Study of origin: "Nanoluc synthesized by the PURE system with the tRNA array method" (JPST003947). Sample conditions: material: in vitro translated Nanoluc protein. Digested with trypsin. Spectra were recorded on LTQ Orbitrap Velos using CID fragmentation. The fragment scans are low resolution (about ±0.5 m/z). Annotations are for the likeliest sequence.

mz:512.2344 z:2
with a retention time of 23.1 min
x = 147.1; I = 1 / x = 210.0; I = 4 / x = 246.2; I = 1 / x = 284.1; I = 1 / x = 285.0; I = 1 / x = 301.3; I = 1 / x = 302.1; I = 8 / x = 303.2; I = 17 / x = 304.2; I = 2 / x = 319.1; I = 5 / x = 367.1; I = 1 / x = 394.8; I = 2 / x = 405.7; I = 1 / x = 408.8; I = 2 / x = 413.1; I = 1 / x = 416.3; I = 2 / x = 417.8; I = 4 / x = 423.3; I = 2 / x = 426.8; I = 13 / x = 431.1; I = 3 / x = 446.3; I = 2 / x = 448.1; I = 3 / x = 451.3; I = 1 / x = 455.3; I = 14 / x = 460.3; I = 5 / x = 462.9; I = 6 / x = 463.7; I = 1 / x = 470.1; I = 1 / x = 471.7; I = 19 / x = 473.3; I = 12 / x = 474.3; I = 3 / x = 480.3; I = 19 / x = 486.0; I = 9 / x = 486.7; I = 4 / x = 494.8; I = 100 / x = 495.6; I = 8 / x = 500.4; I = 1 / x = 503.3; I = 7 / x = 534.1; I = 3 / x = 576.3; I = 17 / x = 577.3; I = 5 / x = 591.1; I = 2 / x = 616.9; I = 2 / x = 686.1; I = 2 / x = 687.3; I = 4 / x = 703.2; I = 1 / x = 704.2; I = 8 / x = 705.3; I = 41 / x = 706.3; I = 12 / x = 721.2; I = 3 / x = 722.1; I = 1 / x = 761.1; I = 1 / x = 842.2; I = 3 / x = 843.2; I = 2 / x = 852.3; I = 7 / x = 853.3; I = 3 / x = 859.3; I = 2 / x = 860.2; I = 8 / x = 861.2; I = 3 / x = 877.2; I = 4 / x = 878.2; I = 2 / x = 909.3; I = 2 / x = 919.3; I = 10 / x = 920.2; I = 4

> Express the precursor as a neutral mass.
Evaluating 2 × (m/z − 1.00728) gives 1022.454 Da.

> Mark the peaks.
246.2  y2
303.2  y3
416.3  y4
473.3  y5
576.3  y6
705.3  y7
852.3  y8
426.8  y8++
455.3  y9++
319.1  b3
448.1  b4
721.2  b7
877.2  b9
687.3  y7-H2O
302.1  b3-NH3
431.1  b4-NH3
534.1  b5-NH3
704.2  b7-NH3
860.2  b9-NH3
503.3  precursor-H2O++
474.3  y5 isotope
577.3  y6 isotope
706.3  y7 isotope
722.1  b7 isotope
853.3  y8 isotope
861.2  b9-NH3 isotope
878.2  b9 isotope

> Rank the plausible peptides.
NGM[Oxidation]ECGIGVK [99%]

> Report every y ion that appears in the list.
y2, y3, y4, y5, y6, y7, y8 and y9.

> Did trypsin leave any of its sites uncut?
Zero missed sites.

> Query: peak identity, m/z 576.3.
m/z 576.3 is y6: the last 6 residues (CGIGVK), charge 1+.

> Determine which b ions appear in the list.
b3, b4, b7 and b9.